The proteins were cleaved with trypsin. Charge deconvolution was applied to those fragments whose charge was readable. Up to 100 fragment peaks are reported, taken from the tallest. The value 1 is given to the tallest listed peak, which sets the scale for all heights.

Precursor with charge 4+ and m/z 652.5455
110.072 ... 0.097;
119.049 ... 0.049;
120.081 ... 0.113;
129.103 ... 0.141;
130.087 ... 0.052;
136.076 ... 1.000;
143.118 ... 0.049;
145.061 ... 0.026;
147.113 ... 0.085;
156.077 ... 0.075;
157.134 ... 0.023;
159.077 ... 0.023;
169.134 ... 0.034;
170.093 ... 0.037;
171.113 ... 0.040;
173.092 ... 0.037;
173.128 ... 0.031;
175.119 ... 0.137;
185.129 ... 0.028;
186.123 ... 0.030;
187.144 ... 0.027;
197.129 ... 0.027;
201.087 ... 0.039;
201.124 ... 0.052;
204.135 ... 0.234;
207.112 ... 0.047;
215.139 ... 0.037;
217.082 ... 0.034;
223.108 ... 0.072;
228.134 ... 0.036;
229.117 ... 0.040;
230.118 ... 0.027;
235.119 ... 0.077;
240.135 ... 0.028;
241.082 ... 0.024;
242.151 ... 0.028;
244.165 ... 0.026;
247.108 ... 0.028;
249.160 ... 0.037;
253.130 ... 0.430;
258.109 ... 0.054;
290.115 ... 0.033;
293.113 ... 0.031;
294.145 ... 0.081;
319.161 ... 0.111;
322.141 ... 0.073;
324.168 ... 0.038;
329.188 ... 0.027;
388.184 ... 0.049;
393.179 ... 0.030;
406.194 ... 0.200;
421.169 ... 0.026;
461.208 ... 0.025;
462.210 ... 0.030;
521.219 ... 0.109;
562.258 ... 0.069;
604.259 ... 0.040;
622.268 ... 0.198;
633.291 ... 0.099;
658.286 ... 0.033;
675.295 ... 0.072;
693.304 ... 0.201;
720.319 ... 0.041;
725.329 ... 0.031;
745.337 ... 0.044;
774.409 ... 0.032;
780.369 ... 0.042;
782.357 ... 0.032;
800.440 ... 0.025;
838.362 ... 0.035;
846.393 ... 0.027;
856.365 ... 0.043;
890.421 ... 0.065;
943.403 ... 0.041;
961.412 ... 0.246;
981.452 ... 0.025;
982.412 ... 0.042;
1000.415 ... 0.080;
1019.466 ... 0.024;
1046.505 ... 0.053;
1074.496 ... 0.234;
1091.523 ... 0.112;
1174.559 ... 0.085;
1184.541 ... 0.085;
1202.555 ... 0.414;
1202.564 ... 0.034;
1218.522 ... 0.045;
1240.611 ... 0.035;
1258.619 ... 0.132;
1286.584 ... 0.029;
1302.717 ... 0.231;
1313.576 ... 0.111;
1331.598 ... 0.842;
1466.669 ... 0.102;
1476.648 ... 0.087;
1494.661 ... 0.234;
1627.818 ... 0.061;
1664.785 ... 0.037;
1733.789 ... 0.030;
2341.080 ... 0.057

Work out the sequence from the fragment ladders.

The uncharged mass of the precursor at m/z 652.5455 (4+) is 2606.153 Da.

y series, read from the C-terminus, beginning at water plus a proton (19.018):
y1 147.113: +128.095 = K
y2 204.135: +57.022 = G
y3 319.161: +115.026 = tentatively D
y4 406.194: +87.033 = S
y5 521.219: +115.025 = D
y6 622.268: +101.049 = T
y7 693.304: +71.036 = A
y8 856.365: +163.061 = Y
y9 943.403: +87.038 = S
y10 1000.415: +57.012 = G
Taking the last y ion from MH+ leaves 1606.75 = unidentified residues

b series, N-terminal end first, starting from the mass of a proton (1.007):
b2 228.134: +227.127 = a gap that could be A + R, or L/I + N, or Q + V
b ion 745.337: +517.203 = unidentified residues
b ion 846.393: +101.056 = T
b ion 961.412: +115.019 = D
b ion 1074.496: +113.084 = L/I
b ion 1202.555: +128.059 = Q
b ion 1331.598: +129.043 = E
b ion 1494.661: +163.063 = Y

Between the cleavages of b 1494.661 and y 1000.415, by the precursor mass: 113.09 = L/I

These steps get as far as <gap 227.127><gap 517.203>TDLQEYLGSYATDS<gap 115.026>GK, leaving the gaps open. Mass does not tell L from I, so L stands for either.

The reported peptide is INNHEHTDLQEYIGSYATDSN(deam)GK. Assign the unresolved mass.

IN weighs 227.127, for the gap of 227.127.
NHEH weighs 517.203, for the gap of 517.203.
N(deam) weighs 115.027, for the gap of 115.026.
Total: 2606.152 Da calculated, 2606.153 Da from the precursor.

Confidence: 99%
Peak assignments: immonium H at 110.072, y1-H2O at 129.103, y1-NH3 at 130.087, immonium Y at 136.076, internal IG-CO at 143.118, internal GS at 145.061, y1 at 147.113, internal IG at 171.113, internal AT at 173.092, y2-H2O at 186.123, internal DL-CO at 201.124, y2 at 204.135, internal TD at 217.082, b2 at 228.134, internal DL at 229.117, internal LQ at 242.151, internal QE at 258.109, internal EY at 293.113, y3 at 319.161, internal SYA at 322.141, b3-H2O at 324.168, y4-H2O at 388.184, y4 at 406.194, internal QEY at 421.169, b4-NH3 at 462.210, y5 at 521.219, y6-H2O at 604.259, y6 at 622.268, y7-H2O at 675.295, y7 at 693.304, b6 at 745.337, y8-H2O at 838.362, b7 at 846.393, y8 at 856.365, y9 at 943.403, b8 at 961.412, y10-H2O at 982.412, y10 at 1000.415, a9 at 1046.505, b9 at 1074.496, a10 at 1174.559, b10-H2O at 1184.541, b10 at 1202.555, b11-H2O at 1313.576, b11 at 1331.598, a12 at 1466.669, b12-H2O at 1476.648, b12 at 1494.661, b15-H2O at 1733.789